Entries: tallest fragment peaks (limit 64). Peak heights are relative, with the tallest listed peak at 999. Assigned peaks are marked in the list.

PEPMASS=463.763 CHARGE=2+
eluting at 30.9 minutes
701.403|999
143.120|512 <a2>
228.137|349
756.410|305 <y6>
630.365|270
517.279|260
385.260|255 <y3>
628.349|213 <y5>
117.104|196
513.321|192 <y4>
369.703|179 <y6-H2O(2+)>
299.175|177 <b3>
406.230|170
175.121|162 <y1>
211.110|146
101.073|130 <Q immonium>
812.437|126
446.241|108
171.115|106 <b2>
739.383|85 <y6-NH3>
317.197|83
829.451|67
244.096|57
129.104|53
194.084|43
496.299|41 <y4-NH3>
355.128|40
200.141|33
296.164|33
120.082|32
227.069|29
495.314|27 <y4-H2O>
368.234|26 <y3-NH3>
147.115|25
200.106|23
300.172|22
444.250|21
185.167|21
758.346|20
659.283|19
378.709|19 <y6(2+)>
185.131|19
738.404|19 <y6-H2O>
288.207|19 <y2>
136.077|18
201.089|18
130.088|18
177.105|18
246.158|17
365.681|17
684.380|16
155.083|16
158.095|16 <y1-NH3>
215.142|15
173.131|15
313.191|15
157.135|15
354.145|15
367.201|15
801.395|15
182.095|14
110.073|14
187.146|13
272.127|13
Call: GIQDQPIR
Chance of being right: 99%
Runners-up: none close
PTMs: none; Chemical formula: C39H67N13O13; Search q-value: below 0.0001; Residues the ladder does not order: G1-I2

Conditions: The sample: material: bacterial cells; medium: meat simulation medium; time: exponential growth phase. The protease here was trypsin. Run on Q Exactive HF-X, fragmented with HCD.